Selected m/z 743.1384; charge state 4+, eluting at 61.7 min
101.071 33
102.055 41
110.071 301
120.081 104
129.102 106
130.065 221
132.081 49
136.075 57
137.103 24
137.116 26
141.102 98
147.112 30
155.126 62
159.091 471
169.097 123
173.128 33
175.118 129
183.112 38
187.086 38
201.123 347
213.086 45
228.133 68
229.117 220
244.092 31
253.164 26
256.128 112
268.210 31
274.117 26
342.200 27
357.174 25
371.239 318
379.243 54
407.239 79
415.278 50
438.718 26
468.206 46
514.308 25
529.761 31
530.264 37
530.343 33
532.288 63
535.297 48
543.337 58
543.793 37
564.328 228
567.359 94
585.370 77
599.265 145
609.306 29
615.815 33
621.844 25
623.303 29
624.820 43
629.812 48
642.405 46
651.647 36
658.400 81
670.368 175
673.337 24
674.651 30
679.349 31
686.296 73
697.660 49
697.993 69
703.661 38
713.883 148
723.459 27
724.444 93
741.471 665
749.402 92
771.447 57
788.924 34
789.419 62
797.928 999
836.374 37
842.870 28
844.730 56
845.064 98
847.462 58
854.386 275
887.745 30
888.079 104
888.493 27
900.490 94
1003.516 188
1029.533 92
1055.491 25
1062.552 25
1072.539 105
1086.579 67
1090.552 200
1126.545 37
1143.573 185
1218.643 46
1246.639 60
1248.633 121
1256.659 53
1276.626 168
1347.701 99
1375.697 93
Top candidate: LRFLQTEDSWVPASPDTGLDPLTVRR
Confidence: 0.99
Matched intensity: 65% | Bond coverage: 14 of 25 | Protein match: Ribonuclease P protein subunit p25-like protein (RPP25L, Q8N5L8) | Location: 87-112 | Protein's organism: Homo sapiens | Neutral mass: 2968.524 Da | Stretches of unproven order: L1-L4, T6-E7, T17-D20, P21-R25
Annotated peaks:
y1: 175.12
y6: 741.47
y6²⁺: 371.24
y10²⁺: 564.33
y11²⁺: 621.84
y12²⁺: 670.37
y13²⁺: 713.88
y14²⁺: 749.40
y15²⁺: 797.93
y15³⁺: 532.29
y16²⁺: 847.46
b4: 530.34
b5: 658.40
b7: 888.49
b8: 1003.52
b9: 1090.55
b10: 1276.63
b11: 1375.70
y4-NH3: 514.31
y6-H2O: 723.46
y6-NH3: 724.44
y15-H2O²⁺: 788.92
y15-NH3²⁺: 789.42
b2-NH3: 253.16
b9-H2O: 1072.54
b10-H2O²⁺: 629.81
b11-H2O²⁺: 679.35
a9: 1062.55
a10: 1248.63
a11: 1347.70
internal PA-CO: 141.10
internal PA: 169.10
internal TV-CO: 173.13
internal TV-H2O: 183.11
internal TV: 201.12
internal PD: 213.09
internal LD: 229.12
internal PAS: 256.13
internal SW: 274.12
internal PASPD: 468.21
internal PLTVR: 567.36
internal PDTGLD: 599.27
immonium Q: 101.07
immonium E: 102.06
immonium F: 120.08
immonium W: 159.09

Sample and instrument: In terms of species, the sample is from Homo sapiens. Protease used: trypsin. Spectra were acquired by HCD fragmentation.